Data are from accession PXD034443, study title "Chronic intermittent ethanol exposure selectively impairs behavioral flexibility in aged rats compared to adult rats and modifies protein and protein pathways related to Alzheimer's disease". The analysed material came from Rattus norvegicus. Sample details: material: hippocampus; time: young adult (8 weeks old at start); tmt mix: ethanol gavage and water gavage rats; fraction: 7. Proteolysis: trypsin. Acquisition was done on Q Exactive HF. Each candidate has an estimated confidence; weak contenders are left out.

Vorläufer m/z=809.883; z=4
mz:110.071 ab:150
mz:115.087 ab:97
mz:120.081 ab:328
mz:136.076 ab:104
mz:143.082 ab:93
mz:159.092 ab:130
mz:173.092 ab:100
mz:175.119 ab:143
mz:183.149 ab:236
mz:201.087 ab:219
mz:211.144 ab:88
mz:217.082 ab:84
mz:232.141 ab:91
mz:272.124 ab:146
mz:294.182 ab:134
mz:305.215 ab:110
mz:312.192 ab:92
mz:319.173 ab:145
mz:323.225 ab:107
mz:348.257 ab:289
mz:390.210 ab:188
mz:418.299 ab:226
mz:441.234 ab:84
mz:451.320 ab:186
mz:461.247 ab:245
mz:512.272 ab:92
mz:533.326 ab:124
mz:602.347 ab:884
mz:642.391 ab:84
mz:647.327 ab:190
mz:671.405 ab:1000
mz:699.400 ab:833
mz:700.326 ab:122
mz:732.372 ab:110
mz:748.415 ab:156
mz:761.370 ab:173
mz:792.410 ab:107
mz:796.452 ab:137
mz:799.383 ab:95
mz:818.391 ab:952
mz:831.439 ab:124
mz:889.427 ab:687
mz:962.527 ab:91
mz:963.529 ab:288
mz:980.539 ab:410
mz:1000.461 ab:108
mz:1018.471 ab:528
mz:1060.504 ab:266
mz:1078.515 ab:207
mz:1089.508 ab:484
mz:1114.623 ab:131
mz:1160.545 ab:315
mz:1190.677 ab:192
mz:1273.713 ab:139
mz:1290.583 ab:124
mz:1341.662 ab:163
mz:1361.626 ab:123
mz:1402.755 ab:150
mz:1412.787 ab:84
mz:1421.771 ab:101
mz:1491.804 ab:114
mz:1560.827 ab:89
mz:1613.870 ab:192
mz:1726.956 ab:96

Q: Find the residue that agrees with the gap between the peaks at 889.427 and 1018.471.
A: The two peaks differ by 129.044; this matches glutamate (E), residue mass 129.043.

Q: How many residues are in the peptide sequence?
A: 29 residues in total.

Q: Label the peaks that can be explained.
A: 818.391 y_8; 602.347 b_3-H3PO4; 699.400 b_4-H3PO4; 889.427 y_9; 1018.471 y_10; 1089.508 y_11; 980.539 b_7-H3PO4; 1160.545 y_12; 1060.504 b_7-H2O; 461.247 y_5; 183.149 internal PI-CO; 418.299 b_1; 201.087 internal EA; 1078.515 b_7; 1190.677 b_9-H3PO4; 647.327 y_6; 390.210 y_4; 761.370 y_7; 272.124 internal EAA; 319.173 y_3; 175.119 y_1; 796.452 b_5-H3PO4; 294.182 internal PIT-H2O; 159.092 immonium W; 533.326 b_2; 700.326 b_3; 1491.804 b_12-H3PO4; 305.215 cleaved tag; 1000.461 y_10-H2O; 173.092 internal EA-CO; 115.087 internal AA-CO; 143.082 internal AA; 312.192 internal PIT; 512.272 internal PITEA; 232.141 y_2; 211.144 internal PI; 441.234 internal PITE; 217.082 internal SE

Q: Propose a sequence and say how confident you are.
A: (+304.21)-LDS(+79.97)PPPSPITEASEAAEAAEAGNWAASGR
Posterior probability: 99%

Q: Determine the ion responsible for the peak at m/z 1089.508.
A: The m/z 1089.508 peak is y_11, meaning the last 11 residues (AEAGNWAASGR), charge 1+.

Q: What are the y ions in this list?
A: y1, y2, y3, y4, y5, y6, y7, y8, y9, y10, y11 and y12.

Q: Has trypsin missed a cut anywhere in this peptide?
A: No.

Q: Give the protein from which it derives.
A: Tankyrase 1 binding protein 1 (Tnks1bp1, D3ZF26), residues 488 to 516.